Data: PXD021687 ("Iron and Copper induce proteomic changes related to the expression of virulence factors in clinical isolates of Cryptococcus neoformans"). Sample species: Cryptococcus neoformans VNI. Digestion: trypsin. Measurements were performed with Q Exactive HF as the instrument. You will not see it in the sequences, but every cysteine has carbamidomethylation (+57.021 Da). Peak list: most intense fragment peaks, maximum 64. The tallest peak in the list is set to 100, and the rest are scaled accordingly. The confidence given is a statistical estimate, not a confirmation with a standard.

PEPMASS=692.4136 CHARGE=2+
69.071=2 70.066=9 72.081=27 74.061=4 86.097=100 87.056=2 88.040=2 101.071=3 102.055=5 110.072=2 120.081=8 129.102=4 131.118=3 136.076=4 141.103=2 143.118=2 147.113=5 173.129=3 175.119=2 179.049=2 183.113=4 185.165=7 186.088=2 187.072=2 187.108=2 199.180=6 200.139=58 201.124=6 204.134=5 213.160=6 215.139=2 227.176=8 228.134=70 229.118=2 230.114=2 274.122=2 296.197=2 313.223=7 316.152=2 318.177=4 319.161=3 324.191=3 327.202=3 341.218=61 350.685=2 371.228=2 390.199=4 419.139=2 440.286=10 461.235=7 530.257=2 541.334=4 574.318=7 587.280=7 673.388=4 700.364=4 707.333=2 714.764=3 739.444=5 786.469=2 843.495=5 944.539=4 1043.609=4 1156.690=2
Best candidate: NLIVTGLVLAADGK - 0.99
Modified residues: none | Calculated monoisotopic mass: 1382.8133 Da | Precursor error: -0.5 ppm | Cleavages seen: 12 of 13 | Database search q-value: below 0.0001 | Protein: isoleucine--tRNA ligase (CNAG_00238, J9VDL3) | Position in protein: 601-614 | Taxon: Cryptococcus neoformans | Order not shown by the fragments: N1-L2
Peaks accounted for: 72.081 = immonium V, 74.061 = immonium T, 86.097 = immonium L/I, 87.056 = a1, 88.040 = immonium D, 129.102 = y1-H2O, 147.113 = y1, 173.129 = internal VT-CO, 183.113 = internal VT-H2O, 185.165 = internal IV-CO, 187.072 = internal AD, 187.108 = y2-NH3, 199.180 = internal LI-CO, 200.139 = a2, 201.124 = internal VT, 204.134 = y2, 213.160 = internal IV, 227.176 = internal LI, 228.134 = b2, 313.223 = a3, 319.161 = y3, 324.191 = b3-NH3, 341.218 = b3, 371.228 = internal IVTG, 390.199 = y4, 440.286 = b4, 461.235 = y5, 541.334 = b5, 574.318 = y6, 673.388 = y7, 786.469 = y8, 843.495 = y9, 944.539 = y10, 1043.609 = y11, 1156.690 = y12